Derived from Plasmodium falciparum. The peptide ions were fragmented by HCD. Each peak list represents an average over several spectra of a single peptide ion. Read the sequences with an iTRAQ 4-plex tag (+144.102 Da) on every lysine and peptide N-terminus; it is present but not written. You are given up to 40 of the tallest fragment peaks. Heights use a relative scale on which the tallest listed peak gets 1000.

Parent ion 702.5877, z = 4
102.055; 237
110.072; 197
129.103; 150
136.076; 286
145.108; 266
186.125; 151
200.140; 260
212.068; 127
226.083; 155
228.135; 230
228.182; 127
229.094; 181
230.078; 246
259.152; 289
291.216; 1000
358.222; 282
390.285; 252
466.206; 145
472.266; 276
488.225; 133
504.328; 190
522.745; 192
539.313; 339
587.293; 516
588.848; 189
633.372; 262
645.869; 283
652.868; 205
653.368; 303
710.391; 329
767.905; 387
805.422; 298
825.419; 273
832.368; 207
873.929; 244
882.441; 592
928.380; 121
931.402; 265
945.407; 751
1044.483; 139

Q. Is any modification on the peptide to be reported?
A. None.

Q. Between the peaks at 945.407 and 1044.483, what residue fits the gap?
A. Peak-to-peak difference 99.076; matches valine (V), residue mass 99.068.

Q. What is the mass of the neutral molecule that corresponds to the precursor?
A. The expression (m/z − 1.00728) × 4 evaluates to 2806.322 Da.

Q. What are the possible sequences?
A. NVNDDENVNDDENVKGDENVK
Assignment confidence: near certain

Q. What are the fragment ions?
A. 102.06 imm. E, 145.11 cleaved tag, 230.08 int. ND, 259.15 b1, 291.22 y1, 358.22 b2, 390.29 y2, 472.27 b3, 504.33 y3, 539.31 y7++, 587.29 b4, 588.85 y8++, 633.37 y4, 645.87 y9++, 710.39 y10++, 767.91 y11++, 805.42 y6, 825.42 y12++, 873.93 y13-NH3++, 882.44 y13++, 928.38 b7-NH3, 945.41 b7, 1044.48 b8

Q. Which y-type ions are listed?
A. y1, y2, y3, y4, y6, y7, y8, y9, y10, y11, y12 and y13.

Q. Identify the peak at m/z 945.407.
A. m/z 945.407 is due to b7, that is, the first 7 residues (NVNDDEN), charge 1+.

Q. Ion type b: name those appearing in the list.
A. b1, b2, b3, b4, b7 and b8.